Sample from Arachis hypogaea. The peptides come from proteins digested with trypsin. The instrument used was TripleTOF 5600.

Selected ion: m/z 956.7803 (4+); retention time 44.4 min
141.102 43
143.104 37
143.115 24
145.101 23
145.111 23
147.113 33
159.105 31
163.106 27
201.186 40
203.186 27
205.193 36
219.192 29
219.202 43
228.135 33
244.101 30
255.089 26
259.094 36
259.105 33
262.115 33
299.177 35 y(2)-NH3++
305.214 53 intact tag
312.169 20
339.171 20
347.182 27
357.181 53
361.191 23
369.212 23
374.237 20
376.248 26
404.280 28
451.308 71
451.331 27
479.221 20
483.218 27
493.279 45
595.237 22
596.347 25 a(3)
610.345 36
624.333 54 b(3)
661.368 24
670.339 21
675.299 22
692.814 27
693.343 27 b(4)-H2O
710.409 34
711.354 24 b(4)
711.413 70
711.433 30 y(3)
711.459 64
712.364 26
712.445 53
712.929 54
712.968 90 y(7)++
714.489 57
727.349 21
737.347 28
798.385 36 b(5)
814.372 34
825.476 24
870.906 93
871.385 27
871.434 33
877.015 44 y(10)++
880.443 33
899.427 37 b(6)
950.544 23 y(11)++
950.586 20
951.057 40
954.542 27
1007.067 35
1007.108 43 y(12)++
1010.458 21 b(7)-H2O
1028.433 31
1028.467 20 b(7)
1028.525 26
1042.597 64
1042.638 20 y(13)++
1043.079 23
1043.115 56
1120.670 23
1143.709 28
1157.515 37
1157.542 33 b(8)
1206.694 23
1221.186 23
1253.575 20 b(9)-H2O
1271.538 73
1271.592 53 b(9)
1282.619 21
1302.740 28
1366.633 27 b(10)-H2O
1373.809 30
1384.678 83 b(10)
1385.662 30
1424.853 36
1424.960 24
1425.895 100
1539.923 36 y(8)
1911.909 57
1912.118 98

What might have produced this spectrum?
1. [iTRAQ8plex]-STMSSTEENLENIAIFNVDPALK[iTRAQ8plex]PYK[iTRAQ8plex]	99%

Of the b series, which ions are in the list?
b3, b4, b5, b6, b7, b8, b9 and b10.

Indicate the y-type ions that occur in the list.
y3, y7, y8, y10, y11, y12 and y13.